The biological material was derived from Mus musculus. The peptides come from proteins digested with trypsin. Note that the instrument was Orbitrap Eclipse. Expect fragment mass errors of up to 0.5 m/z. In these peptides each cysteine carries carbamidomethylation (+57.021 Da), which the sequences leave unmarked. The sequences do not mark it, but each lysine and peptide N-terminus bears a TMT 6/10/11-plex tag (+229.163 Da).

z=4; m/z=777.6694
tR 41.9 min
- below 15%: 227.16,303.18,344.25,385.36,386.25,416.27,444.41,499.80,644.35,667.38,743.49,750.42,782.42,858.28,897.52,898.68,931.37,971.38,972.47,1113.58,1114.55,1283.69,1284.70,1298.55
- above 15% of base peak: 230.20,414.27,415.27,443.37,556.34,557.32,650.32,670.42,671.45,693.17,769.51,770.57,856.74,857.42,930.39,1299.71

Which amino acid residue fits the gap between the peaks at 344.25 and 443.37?
Gap of 99.12 observed, consistent with residue mass 99.07 for valine (V).

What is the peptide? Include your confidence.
{"NVINVQTDLGIPETPKPSCGDPAAR": 0.99}

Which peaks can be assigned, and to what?
344.25 b1, 385.36 b5^2, 414.27 y4, 443.37 b2, 444.41 b2 iso1, 499.80 b7^2, 556.34 b3, 644.35 y10^2, 670.42 b4, 671.45 b4 iso1, 693.17 y11^2, 743.49 y12^2, 769.51 b5, 856.74 y14^2, 897.52 b6, 930.39 y9, 931.37 y9 iso1, 1113.58 b8, 1283.69 b10

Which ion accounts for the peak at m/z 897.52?
mz=897.52; ion=b6; description=the first 6 residues (NVINVQ), charge 1+

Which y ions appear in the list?
y4, y9, y10, y11, y12 and y14.

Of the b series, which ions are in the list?
b1, b2, b3, b4, b5, b6, b7, b8 and b10.

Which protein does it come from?
Receptor-type tyrosine-protein phosphatase C (Ptprc, P06800), residues 366 to 390; the same sequence is also encoded elsewhere (other genes: 1).